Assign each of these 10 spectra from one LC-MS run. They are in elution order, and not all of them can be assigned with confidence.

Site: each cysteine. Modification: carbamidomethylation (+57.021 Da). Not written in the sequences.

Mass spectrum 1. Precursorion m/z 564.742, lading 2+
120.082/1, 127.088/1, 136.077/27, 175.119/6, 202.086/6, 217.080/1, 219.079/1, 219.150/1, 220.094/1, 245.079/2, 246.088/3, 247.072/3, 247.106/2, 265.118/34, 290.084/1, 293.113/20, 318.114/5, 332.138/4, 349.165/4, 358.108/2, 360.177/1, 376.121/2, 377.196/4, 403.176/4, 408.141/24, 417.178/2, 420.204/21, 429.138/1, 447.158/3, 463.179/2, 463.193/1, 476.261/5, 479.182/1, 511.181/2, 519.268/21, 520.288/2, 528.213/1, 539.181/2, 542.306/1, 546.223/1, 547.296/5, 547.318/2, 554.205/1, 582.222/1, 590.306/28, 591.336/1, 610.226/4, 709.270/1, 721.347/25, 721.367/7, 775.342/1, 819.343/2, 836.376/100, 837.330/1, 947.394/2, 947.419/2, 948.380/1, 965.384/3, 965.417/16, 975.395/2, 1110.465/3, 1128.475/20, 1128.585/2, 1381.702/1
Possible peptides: {"MDEYGNLMR": "doubtful"}
Annotation:
120.082/1 ?, 127.088/1 ?, 136.077/27 immonium Y, 175.119/6 y(1)+, 202.086/6 ?, 217.080/1 ?, 219.079/1 a(2)+, 219.150/1 ?, 220.094/1 ?, 245.079/2 ?, 246.088/3 ?, 247.072/3 b(2)+, 247.106/2 ?, 265.118/34 ?, 290.084/1 ?, 293.113/20 ?, 318.114/5 ?, 332.138/4 ?, 349.165/4 ?, 358.108/2 b(3)-H2O+, 360.177/1 ?, 376.121/2 b(3)+, 377.196/4 y(6)++, 403.176/4 ?, 408.141/24 ?, 417.178/2 ?, 420.204/21 ?, 429.138/1 ?, 447.158/3 ?, 463.179/2 ?, 463.193/1 ?, 476.261/5 ?, 479.182/1 ?, 511.181/2 ?, 519.268/21 ?, 520.288/2 ?, 528.213/1 ?, 539.181/2 b(4)+, 542.306/1 ?, 546.223/1 ?, 547.296/5 ?, 547.318/2 ?, 554.205/1 ?, 582.222/1 ?, 590.306/28 y(5)+, 591.336/1 ?, 610.226/4 ?, 709.270/1 ?, 721.347/25 ?, 721.367/7 ?, 775.342/1 ?, 819.343/2 ?, 836.376/100 ?, 837.330/1 ?, 947.394/2 ?, 947.419/2 ?, 948.380/1 ?, 965.384/3 ?, 965.417/16 ?, 975.395/2 ?, 1110.465/3 ?, 1128.475/20 ?, 1128.585/2 ?, 1381.702/1 ?

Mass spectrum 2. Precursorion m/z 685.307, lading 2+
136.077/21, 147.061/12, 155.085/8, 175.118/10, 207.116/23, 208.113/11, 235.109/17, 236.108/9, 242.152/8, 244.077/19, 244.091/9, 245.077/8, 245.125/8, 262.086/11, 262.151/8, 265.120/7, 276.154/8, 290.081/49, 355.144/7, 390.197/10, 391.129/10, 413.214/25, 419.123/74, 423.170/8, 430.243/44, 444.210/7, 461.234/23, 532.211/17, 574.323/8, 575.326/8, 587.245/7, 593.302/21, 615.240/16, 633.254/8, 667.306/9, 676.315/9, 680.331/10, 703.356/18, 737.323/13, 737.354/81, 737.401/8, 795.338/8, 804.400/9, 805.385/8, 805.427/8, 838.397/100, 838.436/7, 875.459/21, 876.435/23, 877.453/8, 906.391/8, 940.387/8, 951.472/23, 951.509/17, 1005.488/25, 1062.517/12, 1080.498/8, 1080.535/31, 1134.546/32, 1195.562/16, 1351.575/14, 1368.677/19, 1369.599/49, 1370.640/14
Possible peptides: unknown

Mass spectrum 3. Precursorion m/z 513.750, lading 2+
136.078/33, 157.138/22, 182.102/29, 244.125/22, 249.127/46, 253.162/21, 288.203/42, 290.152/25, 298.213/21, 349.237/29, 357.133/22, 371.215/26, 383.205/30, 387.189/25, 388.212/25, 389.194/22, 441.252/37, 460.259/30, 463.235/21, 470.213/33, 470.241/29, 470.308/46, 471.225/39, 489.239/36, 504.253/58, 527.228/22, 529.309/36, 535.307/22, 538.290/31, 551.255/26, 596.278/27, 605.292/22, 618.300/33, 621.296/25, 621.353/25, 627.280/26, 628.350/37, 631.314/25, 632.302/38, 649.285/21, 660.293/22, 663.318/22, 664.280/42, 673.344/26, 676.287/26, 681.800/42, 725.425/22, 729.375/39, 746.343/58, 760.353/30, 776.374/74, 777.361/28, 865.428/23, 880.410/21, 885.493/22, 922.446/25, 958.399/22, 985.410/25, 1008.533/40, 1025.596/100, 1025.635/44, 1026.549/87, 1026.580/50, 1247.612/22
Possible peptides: no confident match

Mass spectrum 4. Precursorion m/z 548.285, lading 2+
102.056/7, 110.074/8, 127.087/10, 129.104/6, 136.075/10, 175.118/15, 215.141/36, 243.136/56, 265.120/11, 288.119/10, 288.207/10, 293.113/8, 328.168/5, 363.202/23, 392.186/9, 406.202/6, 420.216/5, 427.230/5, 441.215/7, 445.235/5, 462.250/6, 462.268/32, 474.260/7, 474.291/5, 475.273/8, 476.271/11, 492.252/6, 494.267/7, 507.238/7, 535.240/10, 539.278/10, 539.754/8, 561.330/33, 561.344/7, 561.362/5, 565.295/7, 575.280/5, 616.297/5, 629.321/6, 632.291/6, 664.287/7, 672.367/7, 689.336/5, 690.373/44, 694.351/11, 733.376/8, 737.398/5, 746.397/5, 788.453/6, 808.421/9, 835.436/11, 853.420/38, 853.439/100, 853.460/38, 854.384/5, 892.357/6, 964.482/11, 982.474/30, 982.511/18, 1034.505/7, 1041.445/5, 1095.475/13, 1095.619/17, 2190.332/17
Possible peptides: {"IEYEVVSTR": "confident"}
Annotation:
102.056/7 immonium E, 110.074/8 ?, 127.087/10 ?, 129.104/6 ?, 136.075/10 immonium Y, 175.118/15 y(1)+, 215.141/36 a(2)+, 243.136/56 b(2)+, 265.120/11 internal EY-CO, 288.119/10 ?, 288.207/10 ?, 293.113/8 internal EY, 328.168/5 ?, 363.202/23 y(3)+, 392.186/9 ?, 406.202/6 b(3)+, 420.216/5 ?, 427.230/5 y(7)++, 441.215/7 ?, 445.235/5 y(4)-NH3+, 462.250/6 ?, 462.268/32 y(4)+, 474.260/7 ?, 474.291/5 ?, 475.273/8 ?, 476.271/11 ?, 492.252/6 ?, 494.267/7 ?, 507.238/7 ?, 535.240/10 b(4)+, 539.278/10 prec-H2O++, 539.754/8 ?, 561.330/33 y(5)+, 561.344/7 ?, 561.362/5 ?, 565.295/7 ?, 575.280/5 ?, 616.297/5 b(5)-H2O+, 629.321/6 ?, 632.291/6 ?, 664.287/7 ?, 672.367/7 y(6)-H2O+, 689.336/5 ?, 690.373/44 y(6)+, 694.351/11 ?, 733.376/8 b(6)+, 737.398/5 ?, 746.397/5 ?, 788.453/6 ?, 808.421/9 ?, 835.436/11 y(7)-H2O+, 853.420/38 ?, 853.439/100 y(7)+, 853.460/38 ?, 854.384/5 ?, 892.357/6 ?, 964.482/11 y(8)-H2O+, 982.474/30 y(8)+, 982.511/18 ?, 1034.505/7 ?, 1041.445/5 ?, 1095.475/13 ?, 1095.619/17 ?, 2190.332/17 ?

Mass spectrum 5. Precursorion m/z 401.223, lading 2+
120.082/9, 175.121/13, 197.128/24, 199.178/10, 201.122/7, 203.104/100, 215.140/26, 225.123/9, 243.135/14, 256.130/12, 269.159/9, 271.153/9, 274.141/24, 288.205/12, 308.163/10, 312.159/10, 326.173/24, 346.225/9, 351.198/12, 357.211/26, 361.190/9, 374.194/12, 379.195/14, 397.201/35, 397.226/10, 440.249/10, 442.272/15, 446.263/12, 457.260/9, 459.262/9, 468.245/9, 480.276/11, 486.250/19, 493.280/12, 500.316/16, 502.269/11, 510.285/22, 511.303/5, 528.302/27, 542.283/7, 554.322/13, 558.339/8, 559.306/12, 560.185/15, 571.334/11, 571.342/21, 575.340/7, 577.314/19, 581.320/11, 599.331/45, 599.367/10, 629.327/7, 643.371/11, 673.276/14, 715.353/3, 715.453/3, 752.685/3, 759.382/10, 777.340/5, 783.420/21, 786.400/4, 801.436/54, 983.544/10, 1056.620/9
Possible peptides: no confident match

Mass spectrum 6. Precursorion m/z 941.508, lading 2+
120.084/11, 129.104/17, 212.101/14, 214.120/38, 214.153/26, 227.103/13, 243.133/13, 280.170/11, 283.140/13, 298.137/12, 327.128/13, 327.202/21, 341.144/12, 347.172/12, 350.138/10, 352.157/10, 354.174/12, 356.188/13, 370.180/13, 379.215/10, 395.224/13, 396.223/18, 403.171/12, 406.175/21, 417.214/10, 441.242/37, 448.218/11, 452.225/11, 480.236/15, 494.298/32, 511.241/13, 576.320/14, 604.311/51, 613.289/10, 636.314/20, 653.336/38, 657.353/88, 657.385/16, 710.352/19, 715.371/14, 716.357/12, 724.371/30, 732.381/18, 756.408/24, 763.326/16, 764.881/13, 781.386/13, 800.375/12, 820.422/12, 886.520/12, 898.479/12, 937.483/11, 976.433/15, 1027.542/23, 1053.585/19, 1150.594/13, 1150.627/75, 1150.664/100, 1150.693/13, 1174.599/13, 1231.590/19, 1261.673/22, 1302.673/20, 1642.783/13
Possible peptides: no confident match

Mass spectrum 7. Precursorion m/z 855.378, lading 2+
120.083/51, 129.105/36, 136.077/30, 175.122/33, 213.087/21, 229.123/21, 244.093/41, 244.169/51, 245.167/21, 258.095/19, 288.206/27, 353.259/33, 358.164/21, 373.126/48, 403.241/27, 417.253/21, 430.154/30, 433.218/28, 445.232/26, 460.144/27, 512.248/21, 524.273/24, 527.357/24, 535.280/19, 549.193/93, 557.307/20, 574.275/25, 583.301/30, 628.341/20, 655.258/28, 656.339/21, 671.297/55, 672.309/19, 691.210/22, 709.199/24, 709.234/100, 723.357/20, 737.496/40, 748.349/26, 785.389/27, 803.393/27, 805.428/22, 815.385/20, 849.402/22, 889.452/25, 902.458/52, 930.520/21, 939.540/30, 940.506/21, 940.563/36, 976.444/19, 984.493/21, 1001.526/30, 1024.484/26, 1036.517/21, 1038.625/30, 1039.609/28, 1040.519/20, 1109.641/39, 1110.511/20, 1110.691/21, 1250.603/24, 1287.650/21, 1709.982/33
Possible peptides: {"GFLVEEGAVVCPDCSA": "fairly confident"}
Source protein: Four and a half LIM domain protein 2 (TcWFU_006870, A0ABR4QED0)
Annotation:
120.083/51 immonium F, 129.105/36 ?, 136.077/30 ?, 175.122/33 ?, 213.087/21 ?, 229.123/21 ?, 244.093/41 ?, 244.169/51 ?, 245.167/21 ?, 258.095/19 ?, 288.206/27 ?, 353.259/33 ?, 358.164/21 ?, 373.126/48 ?, 403.241/27 ?, 417.253/21 b(4)+, 430.154/30 ?, 433.218/28 ?, 445.232/26 ?, 460.144/27 ?, 512.248/21 ?, 524.273/24 ?, 527.357/24 ?, 535.280/19 ?, 549.193/93 y(5)+, 557.307/20 ?, 574.275/25 ?, 583.301/30 ?, 628.341/20 ?, 655.258/28 ?, 656.339/21 ?, 671.297/55 ?, 672.309/19 ?, 691.210/22 y(6)-H2O+, 709.199/24 ?, 709.234/100 y(6)+, 723.357/20 ?, 737.496/40 ?, 748.349/26 ?, 785.389/27 b(8)-H2O+, 803.393/27 b(8)+, 805.428/22 ?, 815.385/20 ?, 849.402/22 ?, 889.452/25 ?, 902.458/52 b(9)+, 930.520/21 ?, 939.540/30 ?, 940.506/21 ?, 940.563/36 ?, 976.444/19 ?, 984.493/21 ?, 1001.526/30 b(10)+, 1024.484/26 ?, 1036.517/21 ?, 1038.625/30 ?, 1039.609/28 ?, 1040.519/20 ?, 1109.641/39 ?, 1110.511/20 ?, 1110.691/21 ?, 1250.603/24 ?, 1287.650/21 ?, 1709.982/33 ?

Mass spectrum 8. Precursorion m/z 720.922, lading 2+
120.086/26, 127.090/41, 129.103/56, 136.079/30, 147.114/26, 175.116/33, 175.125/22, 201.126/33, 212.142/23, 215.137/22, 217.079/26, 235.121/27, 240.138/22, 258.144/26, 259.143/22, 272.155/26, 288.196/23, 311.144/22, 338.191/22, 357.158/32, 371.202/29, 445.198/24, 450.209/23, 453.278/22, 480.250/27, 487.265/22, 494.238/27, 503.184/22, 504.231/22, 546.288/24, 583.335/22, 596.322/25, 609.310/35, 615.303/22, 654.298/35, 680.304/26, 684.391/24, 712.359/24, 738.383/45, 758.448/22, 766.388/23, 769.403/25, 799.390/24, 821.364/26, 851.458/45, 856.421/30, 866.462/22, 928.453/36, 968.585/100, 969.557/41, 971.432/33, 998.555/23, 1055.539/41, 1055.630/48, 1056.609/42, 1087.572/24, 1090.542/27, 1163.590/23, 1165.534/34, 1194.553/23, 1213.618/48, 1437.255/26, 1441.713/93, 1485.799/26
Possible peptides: no peptide assigned

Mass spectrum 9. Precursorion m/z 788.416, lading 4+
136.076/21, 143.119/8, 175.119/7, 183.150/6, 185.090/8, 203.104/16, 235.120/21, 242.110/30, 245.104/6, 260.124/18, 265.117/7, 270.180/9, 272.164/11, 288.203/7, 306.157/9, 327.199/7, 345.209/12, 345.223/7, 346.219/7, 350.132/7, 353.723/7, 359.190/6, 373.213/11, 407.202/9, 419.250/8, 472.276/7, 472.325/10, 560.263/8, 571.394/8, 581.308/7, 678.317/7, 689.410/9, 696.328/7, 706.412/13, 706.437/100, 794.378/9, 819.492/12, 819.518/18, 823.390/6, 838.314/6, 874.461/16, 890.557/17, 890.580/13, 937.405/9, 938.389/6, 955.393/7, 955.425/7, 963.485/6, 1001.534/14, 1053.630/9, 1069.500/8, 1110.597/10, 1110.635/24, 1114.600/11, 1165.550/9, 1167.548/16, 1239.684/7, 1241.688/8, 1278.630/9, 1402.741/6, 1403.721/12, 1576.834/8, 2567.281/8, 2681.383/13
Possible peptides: unidentified

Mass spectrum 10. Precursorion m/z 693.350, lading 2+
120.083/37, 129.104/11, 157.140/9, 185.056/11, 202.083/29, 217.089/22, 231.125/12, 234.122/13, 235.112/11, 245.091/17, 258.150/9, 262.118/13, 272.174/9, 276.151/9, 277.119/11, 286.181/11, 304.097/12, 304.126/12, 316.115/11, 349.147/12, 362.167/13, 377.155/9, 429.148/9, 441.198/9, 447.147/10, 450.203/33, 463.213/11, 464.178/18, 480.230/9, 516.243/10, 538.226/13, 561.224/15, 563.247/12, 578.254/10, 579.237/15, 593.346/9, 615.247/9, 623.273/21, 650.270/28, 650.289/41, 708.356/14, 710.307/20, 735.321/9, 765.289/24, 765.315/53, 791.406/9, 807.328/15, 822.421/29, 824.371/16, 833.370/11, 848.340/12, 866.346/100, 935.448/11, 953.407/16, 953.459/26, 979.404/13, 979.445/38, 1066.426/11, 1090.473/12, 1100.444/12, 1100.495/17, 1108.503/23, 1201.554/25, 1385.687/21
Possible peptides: {"ALTFMNDFLASR": "leaning"}
Annotation:
120.083/37 immonium F, 129.104/11 ?, 157.140/9 ?, 185.056/11 ?, 202.083/29 ?, 217.089/22 ?, 231.125/12 ?, 234.122/13 ?, 235.112/11 ?, 245.091/17 ?, 258.150/9 ?, 262.118/13 ?, 272.174/9 ?, 276.151/9 ?, 277.119/11 ?, 286.181/11 b(3)+, 304.097/12 ?, 304.126/12 ?, 316.115/11 ?, 349.147/12 ?, 362.167/13 ?, 377.155/9 ?, 429.148/9 ?, 441.198/9 ?, 447.147/10 ?, 450.203/33 ?, 463.213/11 ?, 464.178/18 ?, 480.230/9 ?, 516.243/10 ?, 538.226/13 ?, 561.224/15 ?, 563.247/12 ?, 578.254/10 ?, 579.237/15 ?, 593.346/9 y(5)+, 615.247/9 ?, 623.273/21 ?, 650.270/28 ?, 650.289/41 ?, 708.356/14 y(6)+, 710.307/20 ?, 735.321/9 ?, 765.289/24 ?, 765.315/53 ?, 791.406/9 ?, 807.328/15 ?, 822.421/29 y(7)+, 824.371/16 ?, 833.370/11 ?, 848.340/12 ?, 866.346/100 ?, 935.448/11 y(8)-H2O+, 953.407/16 ?, 953.459/26 y(8)+, 979.404/13 ?, 979.445/38 ?, 1066.426/11 ?, 1090.473/12 ?, 1100.444/12 ?, 1100.495/17 ?, 1108.503/23 ?, 1201.554/25 y(10)+, 1385.687/21 ?

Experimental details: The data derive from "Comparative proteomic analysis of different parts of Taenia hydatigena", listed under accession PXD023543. The sample derives from Taenia hydatigena. The protease here was trypsin. Acquisition was done on TripleTOF 5600.